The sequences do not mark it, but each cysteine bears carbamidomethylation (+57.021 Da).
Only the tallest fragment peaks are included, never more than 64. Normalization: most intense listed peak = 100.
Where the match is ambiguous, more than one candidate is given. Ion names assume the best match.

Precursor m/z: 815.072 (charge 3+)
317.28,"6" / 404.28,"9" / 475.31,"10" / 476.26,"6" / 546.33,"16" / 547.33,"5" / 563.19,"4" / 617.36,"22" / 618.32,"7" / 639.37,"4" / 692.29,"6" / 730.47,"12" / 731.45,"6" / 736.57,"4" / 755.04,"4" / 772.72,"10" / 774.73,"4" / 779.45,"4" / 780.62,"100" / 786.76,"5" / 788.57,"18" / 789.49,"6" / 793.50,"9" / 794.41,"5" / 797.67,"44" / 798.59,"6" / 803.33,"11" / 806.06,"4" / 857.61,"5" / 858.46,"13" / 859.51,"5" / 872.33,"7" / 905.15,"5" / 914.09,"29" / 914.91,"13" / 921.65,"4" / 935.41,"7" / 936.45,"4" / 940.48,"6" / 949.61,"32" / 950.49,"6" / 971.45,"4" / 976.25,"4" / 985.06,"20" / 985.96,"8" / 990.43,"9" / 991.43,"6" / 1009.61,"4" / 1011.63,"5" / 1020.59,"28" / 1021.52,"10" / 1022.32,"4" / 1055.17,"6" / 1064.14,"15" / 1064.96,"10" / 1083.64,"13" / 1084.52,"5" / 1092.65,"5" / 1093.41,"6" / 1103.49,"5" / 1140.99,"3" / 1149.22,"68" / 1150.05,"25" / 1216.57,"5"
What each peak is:
mz,ion
317.28,y3
404.28,y4
475.31,y5
546.33,y6
617.36,y7
730.47,y8
858.46,y9
755.04,y15^2+
990.43,y19^2+
692.29,b6
935.41,b8
1093.41,b10
793.50,b14^2+
914.09,b16^2+
949.61,b17^2+
985.06,b18^2+
1020.59,b19^2+
1064.14,b20^2+
1092.65,b21^2+
1149.22,b22^2+
940.48,b17-H2O^2+
1083.64,b21-H2O^2+
547.33,y6 iso1
618.32,y7 iso1
731.45,y8 iso1
859.51,y9 iso1
936.45,b8 iso1
Possible sequences: {"YAQTDLDQGTTDYLQLAAASGIK": "90%"}
Modifications: none
Theoretical neutral mass: 2442.1914 Da
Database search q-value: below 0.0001
Residues whose order the peaks leave open: Y1-T4, D5-L6, D7-Q8, G9-T10, T11-L14

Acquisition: The sample analysed here came from Eubacterium limosum. Sample details: strain: ATCC 8486; genome: CP019962.1; material: cells; treatment: gamma-butyrobetaine as growth substrate; dose: 50 mM; medium: defined anaerobic low salt medium. Enzyme: trypsin. The peptides were measured on Orbitrap Fusion. Low-resolution MS/MS; allow 0.5 m/z on fragment masses.